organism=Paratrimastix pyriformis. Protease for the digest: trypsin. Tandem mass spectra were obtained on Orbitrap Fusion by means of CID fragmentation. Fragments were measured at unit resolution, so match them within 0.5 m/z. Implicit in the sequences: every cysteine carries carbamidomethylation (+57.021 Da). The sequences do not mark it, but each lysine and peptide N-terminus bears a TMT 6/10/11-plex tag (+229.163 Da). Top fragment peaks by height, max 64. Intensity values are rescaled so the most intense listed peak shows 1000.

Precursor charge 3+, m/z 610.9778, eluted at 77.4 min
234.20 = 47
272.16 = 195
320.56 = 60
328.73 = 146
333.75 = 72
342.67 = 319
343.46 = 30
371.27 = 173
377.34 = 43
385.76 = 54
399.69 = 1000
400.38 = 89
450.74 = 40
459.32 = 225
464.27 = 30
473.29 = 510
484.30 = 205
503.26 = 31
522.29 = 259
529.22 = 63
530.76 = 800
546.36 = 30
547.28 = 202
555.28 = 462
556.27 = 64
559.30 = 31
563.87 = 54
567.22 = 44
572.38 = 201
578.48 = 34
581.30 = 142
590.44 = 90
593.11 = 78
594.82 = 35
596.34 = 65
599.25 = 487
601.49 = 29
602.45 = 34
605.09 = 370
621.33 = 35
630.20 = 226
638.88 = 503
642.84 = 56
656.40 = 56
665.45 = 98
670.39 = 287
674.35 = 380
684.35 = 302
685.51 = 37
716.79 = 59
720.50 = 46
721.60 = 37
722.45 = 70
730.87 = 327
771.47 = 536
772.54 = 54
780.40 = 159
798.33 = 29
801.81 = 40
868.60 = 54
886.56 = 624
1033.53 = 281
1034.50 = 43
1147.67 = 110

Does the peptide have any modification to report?
No reportable modification.

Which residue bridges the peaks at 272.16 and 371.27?
The gap equals 99.11 and corresponds to valine (V), which has a residue mass of 99.07.

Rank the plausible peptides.
ESTHNFDTDALVPR
Confidence in the match: firm, 99%

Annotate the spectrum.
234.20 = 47 [unknown]
272.16 = 195 [y2]
320.56 = 60 [unknown]
328.73 = 146 [unknown]
333.75 = 72 [unknown]
342.67 = 319 [b4++]
343.46 = 30 [unknown]
371.27 = 173 [y3]
377.34 = 43 [unknown]
385.76 = 54 [unknown]
399.69 = 1000 [b5++]
400.38 = 89 [unknown]
450.74 = 40 [unknown]
459.32 = 225 [unknown]
464.27 = 30 [unknown]
473.29 = 510 [b6++]
484.30 = 205 [y4]
503.26 = 31 [unknown]
522.29 = 259 [unknown]
529.22 = 63 [b3-H2O]
530.76 = 800 [b7++]
546.36 = 30 [unknown]
547.28 = 202 [b3]
555.28 = 462 [y5]
556.27 = 64 [y5 13C]
559.30 = 31 [unknown]
563.87 = 54 [unknown]
567.22 = 44 [unknown]
572.38 = 201 [b8-H2O++]
578.48 = 34 [unknown]
581.30 = 142 [b8++]
590.44 = 90 [unknown]
593.11 = 78 [unknown]
594.82 = 35 [unknown]
596.34 = 65 [unknown]
599.25 = 487 [unknown]
601.49 = 29 [unknown]
602.45 = 34 [unknown]
605.09 = 370 [prec-H2O+++]
621.33 = 35 [unknown]
630.20 = 226 [b9-H2O++ or b9-NH3++]
638.88 = 503 [b9++]
642.84 = 56 [y11++]
656.40 = 56 [a4]
665.45 = 98 [b10-H2O++]
670.39 = 287 [y6]
674.35 = 380 [b10++]
684.35 = 302 [b4]
685.51 = 37 [b4 13C]
716.79 = 59 [unknown]
720.50 = 46 [unknown]
721.60 = 37 [unknown]
722.45 = 70 [unknown]
730.87 = 327 [b11++]
771.47 = 536 [y7]
772.54 = 54 [y7 13C]
780.40 = 159 [b12++ or b5-H2O]
798.33 = 29 [b5]
801.81 = 40 [unknown]
868.60 = 54 [unknown]
886.56 = 624 [y8]
1033.53 = 281 [y9]
1034.50 = 43 [y9 13C]
1147.67 = 110 [y10]

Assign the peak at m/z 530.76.
mz=530.76; ion=b7++; description=the first 7 residues (ESTHNFD), charge 2+